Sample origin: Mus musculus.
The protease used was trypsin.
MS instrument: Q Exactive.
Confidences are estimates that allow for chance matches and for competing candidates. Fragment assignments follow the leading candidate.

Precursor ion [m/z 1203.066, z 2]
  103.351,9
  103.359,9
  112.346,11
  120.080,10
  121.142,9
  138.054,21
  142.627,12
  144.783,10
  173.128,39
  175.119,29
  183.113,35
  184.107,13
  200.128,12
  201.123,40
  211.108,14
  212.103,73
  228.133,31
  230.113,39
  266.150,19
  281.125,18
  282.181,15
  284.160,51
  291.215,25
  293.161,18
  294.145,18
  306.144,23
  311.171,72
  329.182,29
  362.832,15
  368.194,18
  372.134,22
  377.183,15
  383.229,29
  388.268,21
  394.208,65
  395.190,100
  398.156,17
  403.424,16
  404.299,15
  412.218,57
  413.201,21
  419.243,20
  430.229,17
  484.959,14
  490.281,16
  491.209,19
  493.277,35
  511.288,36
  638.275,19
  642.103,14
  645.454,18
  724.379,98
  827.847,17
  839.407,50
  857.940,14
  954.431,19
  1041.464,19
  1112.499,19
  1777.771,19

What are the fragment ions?
y1 (175.119), y3 (419.243), y4 (490.281), y6 (724.379), y7 (839.407), y8 (954.431), y9 (1041.464), y10 (1112.499), y16 (1777.771), b2 (230.113), b3 (329.182), b4 (430.229), b2-H2O (212.103), b3-H2O (311.171), b4-H2O (412.218), b4-NH3 (413.201), b5-H2O (511.288), TV-CO internal (173.128), TV-H2O internal (183.113), TV internal (201.123), FAS internal (306.144), PGGC(cam) internal (372.134), imm(F) (120.080)

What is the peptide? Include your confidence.
1. QTVTVVPGGC(cam)FFASDDSFAMIR - near certain